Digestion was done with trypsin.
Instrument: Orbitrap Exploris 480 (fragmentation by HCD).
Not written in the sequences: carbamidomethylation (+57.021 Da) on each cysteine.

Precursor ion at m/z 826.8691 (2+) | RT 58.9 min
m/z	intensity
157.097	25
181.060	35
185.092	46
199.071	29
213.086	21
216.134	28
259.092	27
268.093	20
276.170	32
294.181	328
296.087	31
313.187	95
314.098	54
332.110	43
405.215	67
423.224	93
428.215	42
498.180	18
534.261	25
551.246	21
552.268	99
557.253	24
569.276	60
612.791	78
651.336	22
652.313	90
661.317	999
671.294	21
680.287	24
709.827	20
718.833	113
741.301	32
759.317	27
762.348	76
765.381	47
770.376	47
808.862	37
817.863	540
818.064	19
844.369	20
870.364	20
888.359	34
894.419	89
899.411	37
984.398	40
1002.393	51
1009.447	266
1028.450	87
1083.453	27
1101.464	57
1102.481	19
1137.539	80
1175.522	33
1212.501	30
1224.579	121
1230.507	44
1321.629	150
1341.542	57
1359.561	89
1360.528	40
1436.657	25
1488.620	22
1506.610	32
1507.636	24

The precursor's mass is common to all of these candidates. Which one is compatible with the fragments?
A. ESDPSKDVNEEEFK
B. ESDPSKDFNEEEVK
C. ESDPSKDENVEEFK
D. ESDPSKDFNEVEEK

C.

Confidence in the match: confident
Assignments: 661.32 = y11^2+; 817.86 = p-H2O^2+; 294.18 = y2; 1009.45 = y8; 1321.63 = y11; 1224.58 = y10; 718.83 = y12^2+; 552.27 = y4; 313.19 = int(PSK); 423.22 = y3; 652.31 = y11-H2O^2+; 894.42 = y7; 1359.56 = b12; 1137.54 = y9; 612.79 = y10^2+; 762.35 = y13^2+; 405.22 = y3-H2O; 569.28 = y9^2+; 1341.54 = b12-H2O; 1101.46 = b10; 314.10 = b3-H2O; 1002.39 = b9; 765.38 = y6; 185.09 = int(PS); 1230.51 = b11; 332.11 = b3; 428.22 = int(DPSK); 984.40 = b9-H2O; 888.36 = b8; 1506.61 = b13; 741.30 = b7-H2O; 276.17 = y2-H2O; 1212.50 = b11-H2O; 199.07 = b2-H2O; 216.13 = int(SK); 759.32 = b7; 1083.45 = b10-H2O; 259.09 = int(EE); 1436.66 = y12; 157.10 = int(PS-CO); 534.26 = y4-H2O; 680.29 = b12^2+; 651.34 = y5; 1488.62 = b13-H2O; 213.09 = int(DP); 551.25 = b10^2+; 709.83 = y12-H2O^2+; 498.18 = b5-H2O